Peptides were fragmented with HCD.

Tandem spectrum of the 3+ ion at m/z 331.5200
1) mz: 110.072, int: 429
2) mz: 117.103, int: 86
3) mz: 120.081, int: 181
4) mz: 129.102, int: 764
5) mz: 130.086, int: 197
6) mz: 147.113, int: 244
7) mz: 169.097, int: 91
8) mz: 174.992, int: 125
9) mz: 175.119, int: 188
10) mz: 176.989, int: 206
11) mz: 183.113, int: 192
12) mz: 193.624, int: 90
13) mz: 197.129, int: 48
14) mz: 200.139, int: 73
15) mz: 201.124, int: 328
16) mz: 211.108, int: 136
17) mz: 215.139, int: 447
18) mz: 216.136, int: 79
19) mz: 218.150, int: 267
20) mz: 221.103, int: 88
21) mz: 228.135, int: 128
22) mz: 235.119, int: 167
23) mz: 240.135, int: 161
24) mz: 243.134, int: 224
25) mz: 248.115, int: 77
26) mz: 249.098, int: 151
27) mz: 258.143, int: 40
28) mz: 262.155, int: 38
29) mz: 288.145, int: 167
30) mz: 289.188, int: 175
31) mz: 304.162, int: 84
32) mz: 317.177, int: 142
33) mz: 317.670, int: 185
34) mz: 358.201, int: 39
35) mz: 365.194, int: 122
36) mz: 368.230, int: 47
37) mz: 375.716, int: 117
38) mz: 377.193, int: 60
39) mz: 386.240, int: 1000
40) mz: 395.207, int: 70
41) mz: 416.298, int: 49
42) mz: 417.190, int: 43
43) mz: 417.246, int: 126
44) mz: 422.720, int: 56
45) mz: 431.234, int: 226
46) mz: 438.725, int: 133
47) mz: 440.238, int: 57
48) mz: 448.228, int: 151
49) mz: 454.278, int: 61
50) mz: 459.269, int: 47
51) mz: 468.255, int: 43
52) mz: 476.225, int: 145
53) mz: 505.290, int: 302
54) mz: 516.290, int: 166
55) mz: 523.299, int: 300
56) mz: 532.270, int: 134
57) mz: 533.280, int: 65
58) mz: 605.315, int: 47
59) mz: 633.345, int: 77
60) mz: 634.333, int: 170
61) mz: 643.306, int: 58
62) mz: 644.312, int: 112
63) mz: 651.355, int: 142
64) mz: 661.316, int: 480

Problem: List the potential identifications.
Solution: IQ(+0.98)VQHPAAK (confidence 90%)

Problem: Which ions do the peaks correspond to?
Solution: imm H at 110.072; y1-18 at 129.102; y1-17 at 130.086; y1 at 147.113; internal PA at 169.097; y4^2 at 193.624; y2-18 at 200.139; y2-17 at 201.124; a2 at 215.139; y2 at 218.150; internal VQ at 228.135; internal HP at 235.119; internal PAA at 240.135; b2 at 243.134; y5^2 at 262.155; y3 at 289.188; b5^2 at 304.162; y6-17^2 at 317.670; internal VQH at 365.194; y4-18 at 368.230; y7^2 at 375.716; internal HPAA at 377.193; y4 at 386.240; y8^2 at 440.238; y5 at 523.299; y6-17 at 634.333; y6 at 651.355

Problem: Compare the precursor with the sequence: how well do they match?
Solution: The calculated value is m/z 331.5223, and the resulting error is -6.9 ppm.